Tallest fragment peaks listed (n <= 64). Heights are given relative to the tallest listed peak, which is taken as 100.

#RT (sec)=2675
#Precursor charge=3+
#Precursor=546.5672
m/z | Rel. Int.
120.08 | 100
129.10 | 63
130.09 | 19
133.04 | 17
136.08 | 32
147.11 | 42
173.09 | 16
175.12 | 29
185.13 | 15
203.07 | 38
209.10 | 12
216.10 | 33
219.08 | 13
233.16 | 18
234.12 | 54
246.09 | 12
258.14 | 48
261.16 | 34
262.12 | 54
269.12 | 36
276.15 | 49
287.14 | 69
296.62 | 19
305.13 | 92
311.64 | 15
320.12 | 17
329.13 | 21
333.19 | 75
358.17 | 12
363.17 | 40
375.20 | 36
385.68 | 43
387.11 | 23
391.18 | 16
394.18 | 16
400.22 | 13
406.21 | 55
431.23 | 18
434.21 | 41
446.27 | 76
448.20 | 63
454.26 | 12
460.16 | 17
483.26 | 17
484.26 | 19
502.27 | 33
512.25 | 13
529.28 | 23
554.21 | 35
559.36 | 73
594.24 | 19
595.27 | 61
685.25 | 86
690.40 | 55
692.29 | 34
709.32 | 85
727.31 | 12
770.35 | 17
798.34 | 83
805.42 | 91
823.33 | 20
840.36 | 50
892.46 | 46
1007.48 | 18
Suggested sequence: ANAHC[+57.0215]MLMNFGDQ[+0.9840]K (confidence 99%)
Theoretical neutral mass: 1636.6796 Da | Matched intensity: 37% | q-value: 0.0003 | Measured neutral mass: 1636.680 Da | Order not fixed by the main ion series: A1-H4
Peak assignments: 120.08 imm(F), 685.25 b6+, 709.32 y6+, 798.34 b7+, 448.20 y4+, 129.10 y1-H2O+, 595.27 y5+, 840.36 y7+, 276.15 y2+, 258.14 y2-H2O+, 147.11 y1+, 554.21 b5+, 692.29 y6-NH3+, 823.33 y7-NH3+, 130.09 y1-NH3+, 320.12 int. FGD, 133.04 imm(C(cam)), 394.18 b4+, 391.18 y3+

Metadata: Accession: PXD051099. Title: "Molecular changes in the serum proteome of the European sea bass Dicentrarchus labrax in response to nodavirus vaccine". Sample origin: Dicentrarchus labrax. Sample conditions: material: blood serum. Cleavage enzyme: trypsin. Acquisition instrument: Orbitrap Exploris 480.